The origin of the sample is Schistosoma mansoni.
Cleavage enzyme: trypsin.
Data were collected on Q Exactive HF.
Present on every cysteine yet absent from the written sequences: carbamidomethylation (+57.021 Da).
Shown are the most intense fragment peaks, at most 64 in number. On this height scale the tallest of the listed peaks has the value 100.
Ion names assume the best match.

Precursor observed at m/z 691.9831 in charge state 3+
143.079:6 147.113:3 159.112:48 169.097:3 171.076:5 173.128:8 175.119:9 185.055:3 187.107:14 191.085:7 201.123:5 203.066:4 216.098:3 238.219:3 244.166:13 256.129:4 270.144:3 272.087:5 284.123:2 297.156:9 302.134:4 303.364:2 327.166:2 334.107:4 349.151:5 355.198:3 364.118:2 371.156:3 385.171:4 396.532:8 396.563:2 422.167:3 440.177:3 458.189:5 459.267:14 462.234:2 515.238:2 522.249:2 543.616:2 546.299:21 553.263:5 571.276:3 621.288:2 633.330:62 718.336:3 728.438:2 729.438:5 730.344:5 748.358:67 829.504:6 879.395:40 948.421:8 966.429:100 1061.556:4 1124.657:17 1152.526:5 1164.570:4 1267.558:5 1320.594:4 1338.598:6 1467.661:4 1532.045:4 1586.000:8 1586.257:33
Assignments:
| m/z | ion |
|---|---|
| 175.119 | y1 +R |
| 459.267 | y4 +GNL |
| 546.299 | y5 +S |
| 633.330 | y6 +S |
| 748.358 | y7 +D |
| 879.395 | y8 +M |
| 966.429 | y9 +S |
| 1152.526 | y11 +SV |
| 1267.558 | y12 +D |
| 1338.598 | y13 +A |
| 187.107 | b2 +SV |
| 302.134 | b3 +D |
| 730.344 | y7-H2O |
| 948.421 | y9-H2O |
| 1320.594 | y13-H2O |
| 1467.661 | y14-H2O |
| 169.097 | b2-H2O |
| 284.123 | b3-H2O |
| 371.156 | b4-H2O |
| 458.189 | b5-H2O |
| 571.276 | b6-H2O |
| 718.336 | b7-H2O |
| 159.112 | a2 |
| 173.128 | internal SL-CO |
| 185.055 | internal DS-H2O |
| 201.123 | internal SL |
| 203.066 | internal DS |
| 334.107 | internal SMD |
Likeliest peptide: SVDSSLFADSVSMDSSGNLR
Confidence in the match: very high, 99%
Runners-up: none close
Molecular formula: C84H136N24O35S; Calculated mass: 2072.9321 Da; Precursor mass error: -2.2 ppm; Share of listed intensity explained: 70%; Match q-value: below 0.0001; Stretches of unproven order: S1-V2, S4-F7, S10-V11, G17-L19